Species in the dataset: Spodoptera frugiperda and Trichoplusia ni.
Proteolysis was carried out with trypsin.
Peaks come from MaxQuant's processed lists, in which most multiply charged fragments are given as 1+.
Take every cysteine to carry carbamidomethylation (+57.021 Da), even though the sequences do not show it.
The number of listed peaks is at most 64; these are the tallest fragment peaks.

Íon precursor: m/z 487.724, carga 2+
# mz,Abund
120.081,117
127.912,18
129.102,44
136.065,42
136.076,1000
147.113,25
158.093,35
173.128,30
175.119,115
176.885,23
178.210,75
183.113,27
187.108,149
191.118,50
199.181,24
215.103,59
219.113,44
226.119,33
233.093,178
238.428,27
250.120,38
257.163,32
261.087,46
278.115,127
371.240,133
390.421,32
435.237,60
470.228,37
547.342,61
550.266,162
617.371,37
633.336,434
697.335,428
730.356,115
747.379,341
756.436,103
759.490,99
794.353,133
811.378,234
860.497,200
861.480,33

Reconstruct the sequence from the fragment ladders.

The uncharged mass of the precursor at m/z 487.724 (2+) is 973.433 Da.

Take water plus a proton (19.018) as the start and read the y series from the C-terminus:
y1 175.119: +156.101 = R
y3 435.237: +260.118 = a gap that could be L/I + M(+15.99), or P + Y
y4 550.266: +115.029 = D
y5 697.335: +147.069 = F
y6 811.378: +114.043 = N
Beyond the last y ion, up to the whole peptide (MH+): 163.06 = Y

From these steps alone: YNFD[gap 260.118]R.

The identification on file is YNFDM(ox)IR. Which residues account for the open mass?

260.118 Da is M(ox)I, whose residues add up to 260.119.
The whole peptide comes to 973.433 Da, against 973.433 measured.

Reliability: very high
Labelled peaks:
136.08	immonium Y
633.34	y5-CH4SO
697.34	y5
747.38	y6-CH4SO
811.38	y6
550.27	y4
371.24	y3-CH4SO
794.35	y6-NH3
278.12	b2
120.08	immonium F
175.12	y1
435.24	y3
261.09	b2-NH3
250.12	a2
158.09	y1-NH3